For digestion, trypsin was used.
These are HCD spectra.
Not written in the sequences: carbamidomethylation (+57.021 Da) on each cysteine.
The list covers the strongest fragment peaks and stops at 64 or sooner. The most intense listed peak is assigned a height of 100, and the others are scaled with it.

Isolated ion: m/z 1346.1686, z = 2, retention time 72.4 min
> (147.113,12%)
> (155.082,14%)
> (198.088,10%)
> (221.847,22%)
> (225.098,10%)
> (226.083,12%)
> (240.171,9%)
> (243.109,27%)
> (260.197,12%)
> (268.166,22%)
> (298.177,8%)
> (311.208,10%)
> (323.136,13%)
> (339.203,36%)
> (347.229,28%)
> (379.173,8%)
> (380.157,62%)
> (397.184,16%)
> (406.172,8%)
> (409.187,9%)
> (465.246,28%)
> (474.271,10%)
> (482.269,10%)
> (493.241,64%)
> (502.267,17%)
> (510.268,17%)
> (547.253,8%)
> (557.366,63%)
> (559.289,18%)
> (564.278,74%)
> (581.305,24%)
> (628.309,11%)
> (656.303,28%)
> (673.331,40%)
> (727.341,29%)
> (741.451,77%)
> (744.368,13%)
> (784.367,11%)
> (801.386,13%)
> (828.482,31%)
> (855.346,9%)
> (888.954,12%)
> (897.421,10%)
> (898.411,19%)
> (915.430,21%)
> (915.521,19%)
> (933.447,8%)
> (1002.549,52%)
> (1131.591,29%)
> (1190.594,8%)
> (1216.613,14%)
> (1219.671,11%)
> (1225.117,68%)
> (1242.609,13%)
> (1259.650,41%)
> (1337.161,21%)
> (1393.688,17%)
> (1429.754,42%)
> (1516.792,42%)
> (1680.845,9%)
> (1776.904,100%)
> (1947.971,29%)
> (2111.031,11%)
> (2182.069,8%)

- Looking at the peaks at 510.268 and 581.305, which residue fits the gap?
  A gap of 71.037 fits alanine (A), residue mass 71.037.

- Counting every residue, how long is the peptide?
  Peptide length = 26 residues.

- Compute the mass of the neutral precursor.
  Take the m/z, subtract 1.00728, multiply what remains by 2, and you get 2690.323 Da.

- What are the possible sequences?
  QNPGLAYGNPYSGIQESSSPSPLSIK (prob. 0.99)

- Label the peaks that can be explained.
  1776.904 is y17, 741.451 is y7, 564.278 is b6-NH3, 1225.117 is y24(2+), 493.241 is b5-NH3, 557.366 is y5, 380.157 is b4-NH3, 1002.549 is y10, 1429.754 is y14, 1516.792 is y15, 1259.650 is y12, 339.203 is int PGLA, 828.482 is y8, 1131.591 is y11, 1947.971 is y19, 727.341 is b7-NH3, 347.229 is y3, 243.109 is b2, 581.305 is b6, 268.166 is int PGL, 1337.161 is p-H2O(2+), 915.430 is b9, 915.521 is y9, 898.411 is b9-NH3, 559.289 is int PGLAYG, 510.268 is b5, 502.267 is int PGLAY, 397.184 is b4, 155.082 is int PG, 1216.613 is y24-NH3(2+), 744.368 is b7, 801.386 is b8, 323.136 is b3-NH3, 147.113 is y1, 226.083 is b2-NH3, 888.954 is y17(2+), 260.197 is y2, 784.367 is b8-NH3, 2111.031 is y20, 897.421 is b9-H2O, 225.098 is b2-H2O, 379.173 is b4-H2O, 2182.069 is y21, 298.177 is int SPL, 406.172 is int AYGN